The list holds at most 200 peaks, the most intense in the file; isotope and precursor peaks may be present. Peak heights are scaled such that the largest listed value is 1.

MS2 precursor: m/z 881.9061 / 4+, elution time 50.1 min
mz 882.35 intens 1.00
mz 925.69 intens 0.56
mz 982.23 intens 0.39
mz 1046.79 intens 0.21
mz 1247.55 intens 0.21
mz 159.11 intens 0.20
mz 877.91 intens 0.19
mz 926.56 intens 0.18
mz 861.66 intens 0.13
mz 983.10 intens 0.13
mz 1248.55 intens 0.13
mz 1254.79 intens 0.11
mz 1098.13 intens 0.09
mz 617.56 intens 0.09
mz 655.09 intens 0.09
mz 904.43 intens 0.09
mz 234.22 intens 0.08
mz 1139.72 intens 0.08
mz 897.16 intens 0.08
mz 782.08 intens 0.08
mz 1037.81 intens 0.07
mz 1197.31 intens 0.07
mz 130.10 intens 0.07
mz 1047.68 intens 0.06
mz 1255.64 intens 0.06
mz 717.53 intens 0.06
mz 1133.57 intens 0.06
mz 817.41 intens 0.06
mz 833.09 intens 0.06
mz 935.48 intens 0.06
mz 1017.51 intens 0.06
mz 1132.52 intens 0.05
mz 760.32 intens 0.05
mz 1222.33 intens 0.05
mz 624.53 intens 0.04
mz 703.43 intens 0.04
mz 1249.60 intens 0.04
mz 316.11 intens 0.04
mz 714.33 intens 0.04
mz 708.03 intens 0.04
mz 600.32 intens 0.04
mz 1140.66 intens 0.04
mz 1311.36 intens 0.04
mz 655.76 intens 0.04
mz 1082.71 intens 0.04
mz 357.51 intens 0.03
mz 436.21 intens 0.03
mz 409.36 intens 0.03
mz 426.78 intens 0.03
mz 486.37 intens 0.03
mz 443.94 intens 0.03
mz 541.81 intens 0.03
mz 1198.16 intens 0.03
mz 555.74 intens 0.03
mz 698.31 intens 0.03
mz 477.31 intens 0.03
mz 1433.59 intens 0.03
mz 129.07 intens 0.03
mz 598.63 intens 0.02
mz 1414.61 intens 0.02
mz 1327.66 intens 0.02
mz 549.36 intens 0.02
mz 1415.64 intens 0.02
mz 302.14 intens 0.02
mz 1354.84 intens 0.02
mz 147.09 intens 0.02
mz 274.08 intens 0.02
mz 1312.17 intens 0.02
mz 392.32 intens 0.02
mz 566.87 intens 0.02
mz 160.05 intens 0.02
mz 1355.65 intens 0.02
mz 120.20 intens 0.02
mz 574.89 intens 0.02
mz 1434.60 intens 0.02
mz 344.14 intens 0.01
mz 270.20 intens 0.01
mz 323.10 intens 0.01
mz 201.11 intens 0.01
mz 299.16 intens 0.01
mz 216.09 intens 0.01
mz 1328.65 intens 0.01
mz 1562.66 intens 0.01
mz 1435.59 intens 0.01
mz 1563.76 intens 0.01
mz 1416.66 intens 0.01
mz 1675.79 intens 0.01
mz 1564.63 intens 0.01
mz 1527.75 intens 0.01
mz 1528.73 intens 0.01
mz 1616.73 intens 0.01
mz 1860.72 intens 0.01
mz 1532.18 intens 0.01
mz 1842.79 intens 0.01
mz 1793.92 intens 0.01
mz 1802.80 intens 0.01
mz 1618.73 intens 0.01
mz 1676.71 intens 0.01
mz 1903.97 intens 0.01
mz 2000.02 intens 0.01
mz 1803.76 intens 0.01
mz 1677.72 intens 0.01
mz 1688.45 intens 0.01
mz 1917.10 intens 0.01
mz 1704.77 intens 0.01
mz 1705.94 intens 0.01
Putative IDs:
- RLSENNCSLDDWEIGAGHLSSSAFNSEKNESK | very high, 99%
Modified residues: none
Precursor mass error: +1.2 ppm
Explained intensity: 62%
Bond coverage: 22 of 31
Source protein: LIM domain and actin-binding protein 1 (Lima1, Q9ERG0)
Observed mass: 3523.595 Da
Fragment ions:
- 120.20: Imm-F
- 130.10: y1-NH3
- 147.09: y1
- 159.11: Imm-W
- 216.09: y2-H2O
- 234.22: y2
- 270.20: b2
- 409.36: b7(2+)
- 477.31: y4
- 486.37: b4
- 541.81: y9(2+)
- 566.87: b10(2+)
- 574.89: y16(3+)
- 598.63: y17(3+)
- 600.32: b5
- 617.56: y18(3+)
- 624.53: b11(2+)
- 655.09: y19(3+)
- 708.03: y13(2+)
- 714.33: b6
- 717.53: b12(2+)
- 760.32: y21(3+)
- 782.08: b13(2+)
- 817.41: b7
- 833.09: y15(2+)
- 861.66: y16(2+)
- 897.16: y17(2+)
- 904.43: b8
- 925.69: y18(2+)
- 935.48: y8
- 982.23: y19(2+)
- 1017.51: b9
- 1037.81: y20-H2O(2+)
- 1046.79: y20(2+)
- 1082.71: y9
- 1098.13: b30(3+)
- 1132.52: b10
- 1139.72: y21(2+)
- 1197.31: y22(2+)
- 1222.33: b23(2+)
- 1247.55: b11
- 1248.55: b11 M+1
- 1254.79: y23(2+)
- 1311.36: y24(2+)
- 1327.66: y12
- 1328.65: y12 M+1
- 1354.84: y25(2+)
- 1414.61: y13
- 1433.59: b12
- 1434.60: b12 M+1
- 1562.66: b13
- 1563.76: b13 M+1
- 1675.79: b14
- 1676.71: b14 M+1

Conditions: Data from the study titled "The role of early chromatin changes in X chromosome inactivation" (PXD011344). The origin of the sample is Mus musculus. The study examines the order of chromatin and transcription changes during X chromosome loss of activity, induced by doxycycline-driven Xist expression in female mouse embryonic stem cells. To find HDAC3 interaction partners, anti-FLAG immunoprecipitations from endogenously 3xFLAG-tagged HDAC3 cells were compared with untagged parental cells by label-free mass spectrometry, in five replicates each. Conditions of this sample: strain: TX1072 female embryonic stem cell line or derived clone; material: embryonic stem cell nuclear extract; extract: anti-FLAG immunoprecipitation, on-bead digest. The proteins underwent trypsin digestion. The measurements used Orbitrap Fusion as the mass spectrometer and HCD for fragmentation. MS2 resolution: low (0.5 m/z tolerance).